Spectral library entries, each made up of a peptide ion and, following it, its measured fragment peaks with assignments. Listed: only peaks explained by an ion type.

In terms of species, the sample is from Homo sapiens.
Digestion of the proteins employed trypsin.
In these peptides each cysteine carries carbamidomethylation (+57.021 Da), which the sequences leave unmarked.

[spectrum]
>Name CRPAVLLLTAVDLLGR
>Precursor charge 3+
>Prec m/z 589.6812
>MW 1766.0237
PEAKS
286.14 ... 3 <internal-AVD>, 299.13 ... 2 <b2-H2O+>,
317.14 ... 2 <b2+>, 328.20 ... 2 <y3-NH3+>,
345.22 ... 8 <y3+>, 372.22 ... 2 <y7++>,
441.28 ... 3 <y4-NH3+>, 458.31 ... 27 <y4+>,
485.23 ... 4 <b4+>, 503.79 ... 2 <b9-H2O++>,
504.29 ... 3 <b9-NH3++>, 556.30 ... 10 <a5+>,
567.28 ... 3 <b5-NH3+>, 573.34 ... 57 <y5+>,
584.01 ... 2 <precursor-NH3+++>, 584.30 ... 47 <b5+>,
669.39 ... 17 <a6+>, 672.41 ... 50 <y6+>,
697.38 ... 100 <b6+>, 743.44 ... 44 <y7+>,
782.47 ... 16 <a7+>, 810.47 ... 79 <b7+>,
844.49 ... 58 <y8+>, 895.55 ... 6 <a8+>,
923.55 ... 18 <b8+>, 957.58 ... 18 <y9+>,
1006.60 ... 2 <b9-H2O+>, 1024.60 ... 6 <b9+>,
1077.62 ... 5 <b10-H2O+>, 1095.62 ... 3 <b10+>
Reliability: 0.99